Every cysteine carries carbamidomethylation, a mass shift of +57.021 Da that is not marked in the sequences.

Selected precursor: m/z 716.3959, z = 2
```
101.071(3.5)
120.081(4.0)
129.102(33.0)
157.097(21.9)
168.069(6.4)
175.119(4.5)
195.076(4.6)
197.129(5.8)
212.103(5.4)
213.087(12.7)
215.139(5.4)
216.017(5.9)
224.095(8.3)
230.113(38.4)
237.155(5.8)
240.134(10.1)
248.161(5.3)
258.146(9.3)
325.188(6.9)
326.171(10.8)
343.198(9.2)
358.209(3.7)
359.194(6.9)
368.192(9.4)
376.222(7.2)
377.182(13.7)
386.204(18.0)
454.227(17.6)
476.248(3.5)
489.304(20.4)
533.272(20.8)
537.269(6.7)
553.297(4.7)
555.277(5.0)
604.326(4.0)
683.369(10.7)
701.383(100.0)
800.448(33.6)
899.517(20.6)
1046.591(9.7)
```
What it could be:
1) [+43.0058]-ITQFVVPDLQTK | 0.90
Modifications: carbamylation on the N-terminus
Mass error: +0.2 ppm
Explained intensity: 90%
Cleavages seen: 10 of 11
From protein: Titin (Ttn, A2ASS6)
Residues: 22519-22530
Neutral mass: 1430.777 Da
Residues the ladder does not order: T11-K12
Fragment matches: [(248.161, "y2"), (376.222, "y3"), (489.304, "y4"), (604.326, "y5"), (701.383, "y6"), (800.448, "y7"), (899.517, "y8"), (1046.591, "y9"), (157.097, "b1"), (258.146, "b2"), (386.204, "b3"), (533.272, "b4"), (359.194, "y3-17"), (683.369, "y6-18"), (240.134, "b2-18"), (368.192, "b3-18"), (129.102, "a1"), (358.209, "a3"), (197.129, "VP internal"), (212.103, "TQ-18 internal"), (213.087, "PD internal"), (230.113, "TQ internal"), (325.188, "LQT-18 internal"), (326.171, "PDL internal"), (343.198, "LQT internal"), (377.182, "TQF internal"), (454.227, "PDLQ internal"), (476.248, "TQFV internal"), (555.277, "PDLQT internal"), (101.071, "immonium Q"), (120.081, "immonium F")]

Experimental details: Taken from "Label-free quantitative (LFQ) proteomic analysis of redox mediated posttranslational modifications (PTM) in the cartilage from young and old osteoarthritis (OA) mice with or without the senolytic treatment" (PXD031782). This sample is of Mus musculus origin. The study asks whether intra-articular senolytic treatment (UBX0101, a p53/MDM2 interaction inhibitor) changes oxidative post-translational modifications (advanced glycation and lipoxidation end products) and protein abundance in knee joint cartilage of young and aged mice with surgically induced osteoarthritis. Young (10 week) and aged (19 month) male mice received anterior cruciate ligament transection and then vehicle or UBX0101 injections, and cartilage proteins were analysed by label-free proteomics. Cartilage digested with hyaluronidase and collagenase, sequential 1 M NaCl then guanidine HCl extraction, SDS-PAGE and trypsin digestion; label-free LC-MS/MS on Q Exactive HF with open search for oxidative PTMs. Conditions of this sample: strain: C57BL/6; material: knee joint cartilage; health: osteoarthritis (anterior cruciate ligament transection). The digestion used trypsin. Which instrument? Q Exactive HF.